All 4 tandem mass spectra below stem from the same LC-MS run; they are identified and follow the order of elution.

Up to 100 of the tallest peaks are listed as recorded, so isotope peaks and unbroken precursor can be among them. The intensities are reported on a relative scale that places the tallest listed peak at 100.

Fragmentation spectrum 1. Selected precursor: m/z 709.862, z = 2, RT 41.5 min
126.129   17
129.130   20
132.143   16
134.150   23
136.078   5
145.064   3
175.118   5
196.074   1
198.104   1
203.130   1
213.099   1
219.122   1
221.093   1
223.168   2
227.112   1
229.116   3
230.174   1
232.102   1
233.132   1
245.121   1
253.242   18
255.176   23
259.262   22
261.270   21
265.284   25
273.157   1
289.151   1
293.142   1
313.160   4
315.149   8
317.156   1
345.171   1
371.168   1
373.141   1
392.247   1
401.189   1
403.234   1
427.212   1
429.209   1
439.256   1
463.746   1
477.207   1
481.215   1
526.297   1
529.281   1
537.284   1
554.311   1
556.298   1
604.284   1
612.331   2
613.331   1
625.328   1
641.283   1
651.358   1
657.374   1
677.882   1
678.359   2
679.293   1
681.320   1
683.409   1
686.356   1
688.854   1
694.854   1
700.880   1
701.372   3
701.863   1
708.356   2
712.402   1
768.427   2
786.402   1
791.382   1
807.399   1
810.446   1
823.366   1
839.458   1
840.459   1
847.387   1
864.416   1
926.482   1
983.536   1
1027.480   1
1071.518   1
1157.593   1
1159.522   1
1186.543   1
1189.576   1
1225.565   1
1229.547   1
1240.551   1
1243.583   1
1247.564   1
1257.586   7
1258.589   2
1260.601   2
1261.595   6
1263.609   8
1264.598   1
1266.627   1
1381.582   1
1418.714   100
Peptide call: [TMTpro]-SYGVGASGSSSR
How sure: probable
Chemical formula: C52[13C]7H96N16[15N]2O22
Theoretical neutral mass: 1417.7122 Da
Matched peaks:
126.129	reporter
129.130	reporter
132.143	reporter
134.150	reporter
136.078	imm(Y)
175.118	y1
245.121	y2-17
392.247	b1
612.331	b3
613.331	b3+i
768.427	b5
807.399	y9
839.458	b6
840.459	b6+i
847.387	y10-17
864.416	y10
926.482	b7
1027.480	y11
1418.714	p

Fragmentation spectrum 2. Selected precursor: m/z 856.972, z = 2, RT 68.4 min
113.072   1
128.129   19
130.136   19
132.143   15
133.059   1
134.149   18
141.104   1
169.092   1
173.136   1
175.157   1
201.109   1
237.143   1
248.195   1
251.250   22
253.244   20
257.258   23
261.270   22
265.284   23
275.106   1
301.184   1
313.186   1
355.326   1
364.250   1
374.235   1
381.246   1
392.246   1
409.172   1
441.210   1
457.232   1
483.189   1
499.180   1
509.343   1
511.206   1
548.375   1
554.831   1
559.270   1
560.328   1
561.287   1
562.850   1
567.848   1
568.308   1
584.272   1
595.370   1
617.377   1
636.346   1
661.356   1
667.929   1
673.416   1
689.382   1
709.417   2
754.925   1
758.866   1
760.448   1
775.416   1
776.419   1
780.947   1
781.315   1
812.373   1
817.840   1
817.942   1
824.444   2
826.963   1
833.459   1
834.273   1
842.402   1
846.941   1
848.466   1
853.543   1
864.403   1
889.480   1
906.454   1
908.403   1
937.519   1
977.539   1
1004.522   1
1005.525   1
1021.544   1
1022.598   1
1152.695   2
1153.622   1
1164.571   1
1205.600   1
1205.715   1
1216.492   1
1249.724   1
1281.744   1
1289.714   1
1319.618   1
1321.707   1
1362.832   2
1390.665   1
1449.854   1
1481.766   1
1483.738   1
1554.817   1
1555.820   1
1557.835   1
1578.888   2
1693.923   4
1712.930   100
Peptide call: [TMTpro]-SPAESIDNSGK[TMTpro]
How sure: probable
Chemical formula: C60[13C]14H123N15[15N]4O26
Theoretical neutral mass: 1711.9238 Da
Matched peaks:
128.129	reporter
130.136	reporter
132.143	reporter
134.149	reporter
364.250	a1
392.246	b1
560.328	b3
568.308	y8-18^2
595.370	y3
661.356	y10^2
689.382	b4
709.417	y4
824.444	y5
848.466	p-17^2
889.480	b6
937.519	y6
1004.522	b7
1005.525	b7+i
1153.622	y8
1205.600	b9
1321.707	y10
1712.930	p

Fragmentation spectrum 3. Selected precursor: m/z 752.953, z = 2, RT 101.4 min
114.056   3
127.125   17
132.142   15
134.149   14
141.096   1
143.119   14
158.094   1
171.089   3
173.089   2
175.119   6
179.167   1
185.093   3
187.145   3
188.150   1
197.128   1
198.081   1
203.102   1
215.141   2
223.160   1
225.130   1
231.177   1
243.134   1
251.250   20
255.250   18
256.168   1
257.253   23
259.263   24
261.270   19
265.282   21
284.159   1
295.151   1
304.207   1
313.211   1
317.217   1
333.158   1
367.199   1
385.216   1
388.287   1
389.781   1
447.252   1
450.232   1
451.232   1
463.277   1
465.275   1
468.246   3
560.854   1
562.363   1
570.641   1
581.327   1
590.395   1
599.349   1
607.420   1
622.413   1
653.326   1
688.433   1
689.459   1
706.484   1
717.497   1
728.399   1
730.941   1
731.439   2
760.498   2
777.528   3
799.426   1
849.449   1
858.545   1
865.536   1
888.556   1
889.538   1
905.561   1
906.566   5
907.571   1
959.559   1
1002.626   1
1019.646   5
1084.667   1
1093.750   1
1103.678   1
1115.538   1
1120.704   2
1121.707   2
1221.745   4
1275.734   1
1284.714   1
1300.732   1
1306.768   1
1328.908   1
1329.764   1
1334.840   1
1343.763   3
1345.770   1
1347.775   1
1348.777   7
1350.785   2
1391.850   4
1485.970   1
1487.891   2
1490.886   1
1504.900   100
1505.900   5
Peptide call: [Acetyl]-AGITTIEAVK[TMTpro]R
How sure: probable
Chemical formula: C60[13C]7H118N16[15N]2O20
Theoretical neutral mass: 1503.8945 Da
Matched peaks:
114.056	b1
127.125	reporter
132.142	reporter
134.149	reporter
158.094	y1-17
175.119	y1
256.168	a3
284.159	b3
367.199	b4-18
468.246	b5-18
560.854	y7^2
581.327	b6-18
590.395	y2-17
599.349	b6
607.420	y2
689.459	y3-17
706.484	y3
760.498	y4-17
777.528	y4
799.426	b8
888.556	y5-18
889.538	y5-17
906.566	y5
907.571	y5+i
1002.626	y6-17
1019.646	y6
1103.678	y7-17
1120.704	y7
1121.707	y7+i
1221.745	y8
1334.840	y9
1391.850	y10
1504.900	p
1505.900	p+i

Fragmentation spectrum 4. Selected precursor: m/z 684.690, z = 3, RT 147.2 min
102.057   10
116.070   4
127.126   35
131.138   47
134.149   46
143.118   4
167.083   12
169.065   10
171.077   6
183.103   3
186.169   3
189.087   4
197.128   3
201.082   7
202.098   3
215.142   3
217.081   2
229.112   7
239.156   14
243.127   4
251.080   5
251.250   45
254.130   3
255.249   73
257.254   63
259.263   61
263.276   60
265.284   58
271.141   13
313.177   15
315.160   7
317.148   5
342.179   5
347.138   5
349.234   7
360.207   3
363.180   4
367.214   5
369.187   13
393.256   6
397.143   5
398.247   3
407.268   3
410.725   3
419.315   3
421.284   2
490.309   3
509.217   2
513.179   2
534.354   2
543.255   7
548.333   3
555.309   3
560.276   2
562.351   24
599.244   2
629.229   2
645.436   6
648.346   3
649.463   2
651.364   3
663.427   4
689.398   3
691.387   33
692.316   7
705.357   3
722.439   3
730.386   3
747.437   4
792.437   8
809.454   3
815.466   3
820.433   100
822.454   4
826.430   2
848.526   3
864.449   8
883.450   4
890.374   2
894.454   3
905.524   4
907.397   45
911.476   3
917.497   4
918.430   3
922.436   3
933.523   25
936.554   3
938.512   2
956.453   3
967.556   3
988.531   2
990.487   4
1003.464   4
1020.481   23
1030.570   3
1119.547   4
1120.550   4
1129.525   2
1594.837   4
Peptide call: [TMTpro]-SGLEELVLSEMNSPSR
How sure: probable
Chemical formula: C80[13C]7H147N21[15N]2O31S
Theoretical neutral mass: 2051.0530 Da
Matched peaks:
127.126	reporter
131.138	reporter
134.149	reporter
342.179	y3-17
534.354	a3
543.255	y5-17
560.276	y5
562.351	b3
691.387	b4
792.437	a5
820.433	b5
890.374	y8-17
905.524	a6
907.397	y8
933.523	b6
1003.464	y9-17
1020.481	y9
1119.547	y10
1120.550	y10+i

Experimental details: The analysed material came from Cricetulus griseus. Conditions of this sample: run type: fraction series; strain: CHO-K1 GS; material: cells; extract: tryptic peptides, high pH reversed-phase fraction; fraction: fraction 2. enzyme=trypsin. Spectra from timsTOF Pro.